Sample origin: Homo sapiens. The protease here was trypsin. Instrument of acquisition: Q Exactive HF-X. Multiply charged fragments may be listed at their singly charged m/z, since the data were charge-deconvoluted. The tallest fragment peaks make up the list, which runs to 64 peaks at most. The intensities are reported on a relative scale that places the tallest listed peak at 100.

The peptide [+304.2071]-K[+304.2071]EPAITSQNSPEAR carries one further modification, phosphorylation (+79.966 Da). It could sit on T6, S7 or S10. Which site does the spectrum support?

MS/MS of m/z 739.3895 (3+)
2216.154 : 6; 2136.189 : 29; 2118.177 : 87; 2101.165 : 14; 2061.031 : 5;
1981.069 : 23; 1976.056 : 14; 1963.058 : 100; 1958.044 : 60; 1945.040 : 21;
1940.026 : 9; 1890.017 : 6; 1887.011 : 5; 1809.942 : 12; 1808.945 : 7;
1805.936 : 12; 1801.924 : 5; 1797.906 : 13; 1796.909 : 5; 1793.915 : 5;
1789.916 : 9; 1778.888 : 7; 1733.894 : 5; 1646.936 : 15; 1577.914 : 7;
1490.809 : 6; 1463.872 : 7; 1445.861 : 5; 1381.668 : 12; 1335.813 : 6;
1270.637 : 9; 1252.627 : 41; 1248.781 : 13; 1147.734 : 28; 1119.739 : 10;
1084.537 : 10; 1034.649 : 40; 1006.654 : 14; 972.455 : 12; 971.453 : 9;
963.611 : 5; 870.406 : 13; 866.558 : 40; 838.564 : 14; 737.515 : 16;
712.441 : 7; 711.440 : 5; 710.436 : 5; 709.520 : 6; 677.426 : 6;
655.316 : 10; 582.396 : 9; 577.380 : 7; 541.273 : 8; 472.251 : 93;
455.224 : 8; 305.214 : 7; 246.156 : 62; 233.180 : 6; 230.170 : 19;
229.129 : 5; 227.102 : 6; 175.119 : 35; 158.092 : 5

The peptide is [+304.2071]-K[+304.2071]EPAITSQNS[+79.9663]PEAR, with the modification on S10. S10 fits b7 at 1335.813, b8 at 1463.872 and b9 at 1577.914; the alternative, S7, fails to. S10 fits b6 at 1248.781, b8 at 1463.872 and b9 at 1577.914; the alternative, T6, fails to.

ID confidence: near certain
Annotated peaks: 472.251 -> y4, 246.156 -> y2, 1252.627 -> y12-H3PO4, 866.558 -> b2, 1034.649 -> b4, 175.119 -> y1, 1147.734 -> b5, 737.515 -> b1, 1646.936 -> b10-H3PO4, 1006.654 -> a4, 838.564 -> a2, 1248.781 -> b6, 870.406 -> y8-H3PO4, 1381.668 -> y13-H3PO4, 1084.537 -> y10-H3PO4, 1119.739 -> a5, 655.316 -> y6-H3PO4, 971.453 -> y9-H3PO4, 541.273 -> y5-H3PO4, 455.224 -> y4-NH3, 305.214 -> tag ion, 1463.872 -> b8, 1577.914 -> b9, 2216.154 -> precursor, 709.520 -> a1, 227.102 -> EP internal, 1335.813 -> b7, 158.092 -> y1-NH3, 963.611 -> b3, 229.129 -> y2-NH3, 1445.861 -> b8-H2O